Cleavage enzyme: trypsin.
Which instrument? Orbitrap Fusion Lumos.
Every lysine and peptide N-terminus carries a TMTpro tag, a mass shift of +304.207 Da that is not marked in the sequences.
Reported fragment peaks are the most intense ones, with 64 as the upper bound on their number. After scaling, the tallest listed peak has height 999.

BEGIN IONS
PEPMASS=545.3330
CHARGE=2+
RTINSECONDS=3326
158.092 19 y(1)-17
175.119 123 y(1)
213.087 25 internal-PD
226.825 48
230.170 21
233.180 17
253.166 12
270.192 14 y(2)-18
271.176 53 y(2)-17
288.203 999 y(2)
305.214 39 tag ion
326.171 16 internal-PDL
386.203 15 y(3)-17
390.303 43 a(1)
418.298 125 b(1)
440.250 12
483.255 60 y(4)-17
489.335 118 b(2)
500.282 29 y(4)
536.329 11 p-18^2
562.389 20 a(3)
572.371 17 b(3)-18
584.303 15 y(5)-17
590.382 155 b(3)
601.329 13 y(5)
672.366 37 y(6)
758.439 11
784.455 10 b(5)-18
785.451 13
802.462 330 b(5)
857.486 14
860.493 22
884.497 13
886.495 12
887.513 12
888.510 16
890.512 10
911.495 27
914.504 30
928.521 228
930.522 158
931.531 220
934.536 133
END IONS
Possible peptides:
- LATPDLR 95%
Modified residues: only the fixed ones
Formula: C42[13C]7H85N11[15N]2O14
Bond coverage: 5 of 6
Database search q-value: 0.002
Measured neutral mass: 1088.651 Da
Residues the ladder does not order: P4-D5